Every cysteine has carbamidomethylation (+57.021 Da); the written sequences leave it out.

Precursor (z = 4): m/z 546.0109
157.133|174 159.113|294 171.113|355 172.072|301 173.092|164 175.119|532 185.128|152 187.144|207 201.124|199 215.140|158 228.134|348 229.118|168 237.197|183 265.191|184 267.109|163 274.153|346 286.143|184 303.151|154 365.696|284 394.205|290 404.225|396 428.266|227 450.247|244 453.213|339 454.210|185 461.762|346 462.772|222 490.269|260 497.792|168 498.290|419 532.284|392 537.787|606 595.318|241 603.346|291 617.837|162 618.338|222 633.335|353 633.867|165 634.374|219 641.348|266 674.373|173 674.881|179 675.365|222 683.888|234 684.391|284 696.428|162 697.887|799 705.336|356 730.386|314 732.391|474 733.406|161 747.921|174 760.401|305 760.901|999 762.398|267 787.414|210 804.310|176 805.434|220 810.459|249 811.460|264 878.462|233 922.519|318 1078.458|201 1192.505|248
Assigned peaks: y1 +R 175.12 | y3 +FQ 450.25 | y4++ +P 274.15 | y5 +Q 675.37 | y6 +S 762.40 | b3 +GGL 228.13 | b10 1078.46 | b11 +N 1192.51
Putative peptide: GGLDFTKDDENINSQPFQR [0.90]
Formula: C93H141N27O34; Mass error: +0.5 ppm; Matched intensity: 14%; Bond coverage: 8 of 18

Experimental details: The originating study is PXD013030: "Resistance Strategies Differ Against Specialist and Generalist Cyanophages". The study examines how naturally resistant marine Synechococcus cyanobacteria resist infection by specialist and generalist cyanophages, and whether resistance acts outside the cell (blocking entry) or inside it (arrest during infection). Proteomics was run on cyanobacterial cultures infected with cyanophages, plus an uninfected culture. Recorded for this sample: organism: Synechococcus; treatment: cyanophage infection. Cleaved with trypsin. Measured on Q Exactive (HCD).